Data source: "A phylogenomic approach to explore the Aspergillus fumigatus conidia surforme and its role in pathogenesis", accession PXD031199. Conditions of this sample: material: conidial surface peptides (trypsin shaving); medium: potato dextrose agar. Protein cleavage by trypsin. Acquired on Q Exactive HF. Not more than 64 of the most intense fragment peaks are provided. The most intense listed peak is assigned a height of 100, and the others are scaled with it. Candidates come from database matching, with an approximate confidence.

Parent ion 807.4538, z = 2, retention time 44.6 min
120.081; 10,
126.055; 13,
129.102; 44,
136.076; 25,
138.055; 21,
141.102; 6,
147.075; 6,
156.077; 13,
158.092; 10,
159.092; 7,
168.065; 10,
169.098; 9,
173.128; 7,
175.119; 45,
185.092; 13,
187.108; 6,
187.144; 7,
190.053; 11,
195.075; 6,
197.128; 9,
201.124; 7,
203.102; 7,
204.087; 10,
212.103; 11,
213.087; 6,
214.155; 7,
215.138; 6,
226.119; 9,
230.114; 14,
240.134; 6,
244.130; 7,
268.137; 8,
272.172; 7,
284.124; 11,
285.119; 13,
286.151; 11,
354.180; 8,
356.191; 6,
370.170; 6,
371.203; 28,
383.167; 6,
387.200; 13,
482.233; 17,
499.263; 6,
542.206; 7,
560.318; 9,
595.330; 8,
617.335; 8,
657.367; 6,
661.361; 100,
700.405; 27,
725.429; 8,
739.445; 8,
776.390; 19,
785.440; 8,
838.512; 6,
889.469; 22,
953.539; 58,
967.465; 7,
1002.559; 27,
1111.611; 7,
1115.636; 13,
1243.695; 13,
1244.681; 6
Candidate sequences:
1) TGGTVVPILSERTQR, probability 0.90
Calculated monoisotopic mass: 1612.8897 Da
Precursor error: +2.1 ppm
Explained intensity: 20%
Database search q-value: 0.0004
Neutral mass: 1612.893 Da
Ions assigned: [(175.12, "y1+"), (1002.56, "y8+"), (889.47, "y7+"), (776.39, "y6+"), (387.20, "y3-NH3+"), (286.15, "y2-NH3+"), (158.09, "y1-NH3+"), (560.32, "y4+"), (725.43, "b8+"), (838.51, "b9+")]